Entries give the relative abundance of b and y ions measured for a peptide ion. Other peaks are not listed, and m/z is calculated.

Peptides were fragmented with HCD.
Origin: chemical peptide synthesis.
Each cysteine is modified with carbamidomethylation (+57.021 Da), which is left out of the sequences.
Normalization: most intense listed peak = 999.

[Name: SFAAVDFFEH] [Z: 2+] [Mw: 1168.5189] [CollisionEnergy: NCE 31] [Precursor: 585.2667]
m/z 156.08 I 340 = y1; m/z 235.11 I 999 = b2; m/z 285.12 I 240 = y2; m/z 306.14 I 739 = b3; m/z 377.18 I 230 = b4; m/z 397.18 I 30 = y6++
m/z 432.19 I 210 = y3; m/z 476.25 I 50 = b5; m/z 579.26 I 250 = y4; m/z 694.28 I 490 = y5; m/z 793.35 I 450 = y6; m/z 864.39 I 480 = y7
m/z 935.43 I 779 = y8

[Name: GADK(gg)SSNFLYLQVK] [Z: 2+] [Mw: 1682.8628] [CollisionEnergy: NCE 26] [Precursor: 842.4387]
m/z 129.07 I 20 = b2; m/z 147.11 I 170 = y1; m/z 244.09 I 40 = b3; m/z 246.18 I 330 = y2; m/z 374.24 I 420 = y3; m/z 486.23 I 490 = b4
m/z 487.32 I 539 = y4; m/z 573.26 I 280 = b5; m/z 599.28 I 20 = b10++; m/z 650.39 I 559 = y5; m/z 655.82 I 30 = b11++; m/z 660.29 I 100 = b6
m/z 719.85 I 50 = b12++; m/z 720.90 I 460 = y11++; m/z 763.47 I 330 = y6; m/z 769.39 I 80 = b13++; m/z 774.34 I 90 = b7; m/z 778.41 I 490 = y12++
m/z 813.93 I 250 = y13++; m/z 910.54 I 290 = y7; m/z 921.41 I 130 = b8; m/z 1024.58 I 240 = y8; m/z 1034.49 I 260 = b9; m/z 1111.61 I 629 = y9
m/z 1197.55 I 240 = b10; m/z 1198.65 I 999 = y10; m/z 1310.64 I 190 = b11; m/z 1438.70 I 100 = b12; m/z 1440.78 I 10 = y11; m/z 1537.76 I 60 = b13
m/z 1555.81 I 20 = y12

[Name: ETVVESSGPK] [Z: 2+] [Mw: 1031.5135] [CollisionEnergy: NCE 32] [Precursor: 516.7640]
m/z 147.11 I 50 = y1; m/z 231.10 I 110 = b2; m/z 244.17 I 100 = y2; m/z 301.19 I 130 = y3; m/z 330.17 I 40 = b3; m/z 352.18 I 50 = y7++
m/z 388.22 I 100 = y4; m/z 401.72 I 20 = y8++; m/z 475.25 I 519 = y5; m/z 604.29 I 869 = y6; m/z 703.36 I 999 = y7; m/z 802.43 I 450 = y8
m/z 903.48 I 40 = y9

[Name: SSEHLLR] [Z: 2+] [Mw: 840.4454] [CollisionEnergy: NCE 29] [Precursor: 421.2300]
m/z 175.07 I 280 = b2; m/z 175.12 I 390 = y1; m/z 269.68 I 999 = y4++; m/z 288.20 I 430 = y2; m/z 334.20 I 170 = y5++; m/z 377.71 I 639 = y6++
m/z 401.29 I 829 = y3; m/z 441.17 I 220 = b4; m/z 538.35 I 859 = y4; m/z 554.26 I 130 = b5; m/z 667.39 I 539 = y5; m/z 754.42 I 140 = y6

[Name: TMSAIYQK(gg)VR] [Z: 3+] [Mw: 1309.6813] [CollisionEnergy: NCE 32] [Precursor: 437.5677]
m/z 175.12 I 430 = y1; m/z 233.10 I 190 = b2; m/z 274.19 I 330 = y2; m/z 320.13 I 100 = b3; m/z 391.16 I 80 = b4; m/z 404.23 I 80 = y5++
m/z 516.33 I 629 = y3; m/z 644.38 I 759 = y4; m/z 807.45 I 999 = y5; m/z 920.53 I 200 = y6

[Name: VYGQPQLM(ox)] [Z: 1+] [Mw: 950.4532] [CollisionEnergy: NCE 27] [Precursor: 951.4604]
m/z 263.14 I 30 = b2; m/z 279.14 I 80 = y2; m/z 407.20 I 10 = y3; m/z 448.22 I 50 = b4; m/z 504.25 I 999 = y4; m/z 545.27 I 20 = b5
m/z 632.31 I 10 = y5; m/z 673.33 I 50 = b6; m/z 689.33 I 20 = y6; m/z 786.41 I 70 = b7; m/z 852.39 I 10 = y7

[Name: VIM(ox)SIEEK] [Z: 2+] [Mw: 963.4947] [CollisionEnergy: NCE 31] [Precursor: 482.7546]
m/z 147.11 I 130 = y1; m/z 213.16 I 270 = b2; m/z 276.16 I 150 = y2; m/z 405.20 I 150 = y3; m/z 433.22 I 150 = y7++; m/z 518.28 I 110 = y4
m/z 605.31 I 539 = y5; m/z 689.35 I 200 = b6; m/z 752.35 I 999 = y6; m/z 865.43 I 150 = y7

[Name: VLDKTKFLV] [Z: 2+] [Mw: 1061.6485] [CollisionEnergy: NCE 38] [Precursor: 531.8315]
m/z 118.09 I 799 = y1; m/z 213.16 I 888 = b2; m/z 231.17 I 733 = y2; m/z 328.19 I 178 = b3; m/z 368.24 I 178 = y6++; m/z 416.75 I 222 = b7++
m/z 425.76 I 222 = y7++; m/z 456.28 I 200 = b4; m/z 482.30 I 377 = y8++; m/z 506.33 I 644 = y4; m/z 557.33 I 400 = b5; m/z 607.38 I 533 = y5
m/z 685.42 I 200 = b6; m/z 735.48 I 599 = y6; m/z 832.49 I 577 = b7; m/z 850.50 I 999 = y7; m/z 945.58 I 155 = b8; m/z 963.59 I 244 = y8

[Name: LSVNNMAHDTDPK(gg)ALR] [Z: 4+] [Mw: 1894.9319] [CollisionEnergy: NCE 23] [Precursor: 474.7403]
m/z 175.12 I 40 = y1; m/z 201.12 I 140 = b2; m/z 288.20 I 40 = y2; m/z 349.72 I 999 = y5++; m/z 359.24 I 120 = y3; m/z 414.23 I 20 = b4
m/z 513.24 I 20 = b13+++; m/z 515.27 I 10 = y8++; m/z 532.92 I 60 = y13+++; m/z 536.92 I 10 = b14+++; m/z 565.95 I 180 = y14+++; m/z 583.80 I 30 = y9++
m/z 594.96 I 240 = y15+++; m/z 599.76 I 380 = b11++; m/z 601.38 I 20 = y4; m/z 619.32 I 50 = y10++; m/z 684.84 I 30 = y11++; m/z 698.43 I 40 = y5
m/z 741.86 I 60 = y12++; m/z 798.88 I 180 = y13++; m/z 804.88 I 20 = b14++